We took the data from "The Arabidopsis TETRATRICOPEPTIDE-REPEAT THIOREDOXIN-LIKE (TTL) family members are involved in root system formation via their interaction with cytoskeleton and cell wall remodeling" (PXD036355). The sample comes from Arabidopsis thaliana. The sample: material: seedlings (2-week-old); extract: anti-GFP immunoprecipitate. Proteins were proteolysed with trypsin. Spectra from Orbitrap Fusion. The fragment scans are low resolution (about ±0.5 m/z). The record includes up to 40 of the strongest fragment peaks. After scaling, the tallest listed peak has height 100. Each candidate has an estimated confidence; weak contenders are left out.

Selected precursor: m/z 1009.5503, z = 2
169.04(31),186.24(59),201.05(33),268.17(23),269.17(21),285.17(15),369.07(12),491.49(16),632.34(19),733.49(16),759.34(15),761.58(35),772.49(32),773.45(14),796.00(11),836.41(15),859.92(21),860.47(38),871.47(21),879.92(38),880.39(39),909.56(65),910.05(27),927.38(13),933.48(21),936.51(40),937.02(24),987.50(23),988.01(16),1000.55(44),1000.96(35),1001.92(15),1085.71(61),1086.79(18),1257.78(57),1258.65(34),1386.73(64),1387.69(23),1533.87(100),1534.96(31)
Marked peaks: b2 at 201.05, b5 at 632.34, a6 at 733.49, b6 at 761.58, y6 at 772.49, y6 M+1 at 773.45, y14 2+ at 860.47, y7 at 871.47, b15 2+ at 879.92, y15 2+ at 909.56, b8 at 933.48, b16 2+ at 936.51, parent-H2O 2+ at 1000.55, y9 at 1085.71, y9 M+1 at 1086.79, y11 at 1257.78, y11 M+1 at 1258.65, y12 at 1386.73, y12 M+1 at 1387.69, y13 at 1533.87, y13 M+1 at 1534.96
Ranked matches:
- AEVK[Carbamidomethyl]FEGDTLVNRIELK | 0.75
Measured neutral mass: 2017.086 Da